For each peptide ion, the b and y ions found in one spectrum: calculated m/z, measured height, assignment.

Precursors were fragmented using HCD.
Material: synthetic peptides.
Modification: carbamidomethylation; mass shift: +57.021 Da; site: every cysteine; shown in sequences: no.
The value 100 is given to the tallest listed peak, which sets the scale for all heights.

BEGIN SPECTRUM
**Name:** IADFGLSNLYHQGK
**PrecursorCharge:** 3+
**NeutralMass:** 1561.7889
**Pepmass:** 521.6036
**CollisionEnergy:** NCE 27
Product m/z,Relative,assignment
147.113,2,y1
185.128,50,b2
204.134,11,y2
300.155,20,b3
316.661,1,y5++
332.193,13,y3
373.203,1,y6++
430.225,2,y7++
447.224,1,b4
469.252,18,y4
473.741,12,y8++
504.245,6,b5
530.283,9,y9++
558.793,46,y10++
617.329,1,b6
632.315,65,y5
689.841,100,y12++
725.360,88,y13++
745.399,6,y6
818.404,3,b8
859.442,9,y7
946.474,24,y8
1059.558,3,y9
1116.580,7,y10
END SPECTRUM

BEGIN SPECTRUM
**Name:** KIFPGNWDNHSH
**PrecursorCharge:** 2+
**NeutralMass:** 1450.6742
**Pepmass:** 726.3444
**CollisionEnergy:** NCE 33
Product m/z,Relative,assignment
156.077,100,y1
242.186,12,b2
243.109,35,y2
380.168,16,y3
389.255,26,b3
483.694,4,y8++
494.211,21,y4
532.221,31,y9++
605.755,15,y10++
609.238,10,y5
795.317,10,y6
909.360,19,y7
966.381,17,y8
1063.434,46,y9
1072.521,2,b9
1209.580,2,b10
1210.502,8,y10
1296.612,2,b11
END SPECTRUM

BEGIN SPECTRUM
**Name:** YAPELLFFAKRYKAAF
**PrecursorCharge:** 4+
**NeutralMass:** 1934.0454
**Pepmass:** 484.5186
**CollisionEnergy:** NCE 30
Product m/z,Relative,assignment
166.086,18,y1
235.108,25,b2
237.123,7,y2
367.878,2,y9+++
416.901,8,y10+++
436.255,2,y4
442.261,3,y7++
454.596,1,y11+++
461.203,8,b4
477.780,20,y8++
543.305,4,b13+++
551.314,51,y9++
567.656,100,y14+++
574.287,12,b5
591.335,4,y15+++
624.848,69,y10++
681.390,31,y11++
687.371,3,b6
737.932,39,y12++
755.420,3,y6
802.453,29,y13++
850.980,2,y14++
883.515,3,y7
954.552,6,y8
1101.620,3,y9
1248.689,2,y10
END SPECTRUM

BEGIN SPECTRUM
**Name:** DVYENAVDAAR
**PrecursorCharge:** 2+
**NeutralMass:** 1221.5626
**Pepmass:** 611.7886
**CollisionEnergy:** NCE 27
Product m/z,Relative,assignment
175.119,9,y1
215.103,45,b2
246.156,6,y2
317.193,24,y3
358.688,2,y7++
378.166,21,b3
432.220,45,y4
504.741,27,y9++
507.209,7,b4
531.289,57,y5
602.326,43,y6
621.251,2,b5
692.289,9,b6
716.369,100,y7
845.411,63,y8
1008.474,58,y9
END SPECTRUM

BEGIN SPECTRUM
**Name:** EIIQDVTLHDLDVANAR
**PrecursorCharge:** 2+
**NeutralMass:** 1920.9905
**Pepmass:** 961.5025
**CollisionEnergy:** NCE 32
Product m/z,Relative,assignment
175.119,28,y1
243.134,45,b2
356.218,7,b3
431.236,13,y4
505.754,17,y9++
530.305,43,y5
599.304,13,b5
612.820,10,y11++
645.331,15,y6
662.354,13,y12++
698.372,7,b6
719.868,12,y13++
758.416,33,y7
783.897,27,y14++
840.439,33,y15++
873.442,52,y8
874.447,7,b16++
1010.501,100,y9
1123.585,43,y10
1224.633,83,y11
1323.702,28,y12
1392.701,10,b12
1438.729,30,y13
1566.787,28,y14
END SPECTRUM

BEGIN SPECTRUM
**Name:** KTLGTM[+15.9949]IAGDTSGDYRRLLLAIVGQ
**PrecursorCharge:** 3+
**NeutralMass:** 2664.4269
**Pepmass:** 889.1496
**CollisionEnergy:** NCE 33
Product m/z,Relative,assignment
147.076,17,y1
204.098,9,y2
230.150,7,b2
303.166,3,y3
343.234,4,b3
501.303,2,b5
651.406,40,y11++
737.430,1,y13++
761.423,3,b7
780.946,2,y14++
831.470,36,y15++
832.460,10,b8
888.984,6,y16++
889.481,100,b9
917.495,10,y17++
953.013,18,y18++
1004.508,4,b10
1009.555,12,y19++
1083.073,6,y20++
1125.599,1,b21++
1133.597,3,y21++
1162.107,10,y22++
1218.649,9,y23++
1260.186,2,b24++
1269.173,7,y24++
END SPECTRUM